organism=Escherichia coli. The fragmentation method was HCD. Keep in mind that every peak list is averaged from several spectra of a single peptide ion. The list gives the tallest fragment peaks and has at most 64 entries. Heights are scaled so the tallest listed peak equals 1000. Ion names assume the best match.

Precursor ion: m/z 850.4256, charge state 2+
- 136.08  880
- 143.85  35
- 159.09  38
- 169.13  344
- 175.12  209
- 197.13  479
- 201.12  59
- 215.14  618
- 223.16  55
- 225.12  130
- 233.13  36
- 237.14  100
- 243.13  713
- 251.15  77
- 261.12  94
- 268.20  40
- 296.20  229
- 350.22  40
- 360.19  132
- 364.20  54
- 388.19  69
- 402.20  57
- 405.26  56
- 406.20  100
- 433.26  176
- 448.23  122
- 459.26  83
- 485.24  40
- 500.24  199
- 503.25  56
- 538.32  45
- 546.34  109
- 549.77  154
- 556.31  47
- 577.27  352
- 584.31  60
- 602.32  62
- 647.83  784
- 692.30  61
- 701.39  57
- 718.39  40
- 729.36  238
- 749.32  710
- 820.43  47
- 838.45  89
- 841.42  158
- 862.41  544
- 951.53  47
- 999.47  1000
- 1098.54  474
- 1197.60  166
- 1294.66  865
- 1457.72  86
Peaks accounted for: 999.47 is y8; 136.08 is Imm-Y; 1294.66 is y11; 647.83 is y11++; 243.13 is b2; 749.32 is y6; 215.14 is a2; 862.41 is y7; 197.13 is int PV; 1098.54 is y9; 577.27 is y4; 169.13 is int PV-CO; 729.36 is y12++; 296.20 is int PVV; 175.12 is y1; 500.24 is y8++; 433.26 is int PVVH; 1197.60 is y10; 841.42 is precursor-H2O++; 549.77 is y9++; 360.19 is int YPV; 225.12 is b2-H2O; 448.23 is y3; 546.34 is int PVVHI; 406.20 is b3; 237.14 is int VH; 261.12 is int YP; 838.45 is b7; 1457.72 is y12; 459.26 is int YPVV; 251.15 is int HI; 388.19 is b3-H2O; 602.32 is b5; 692.30 is y5; 584.31 is b5-H2O; 701.39 is b6; 503.25 is b4; 223.16 is int HI-CO; 951.53 is b8; 820.43 is b7-H2O; 350.22 is int VHI; 485.24 is b4-H2O; 159.09 is Imm-W; 233.13 is int YP-CO
Putative IDs: {"ELYPVVHIGDESWR": 0.99}
PTMs: none
Calculated mass: 1698.8366 Da
Backbone bonds with an ion: 11 of 13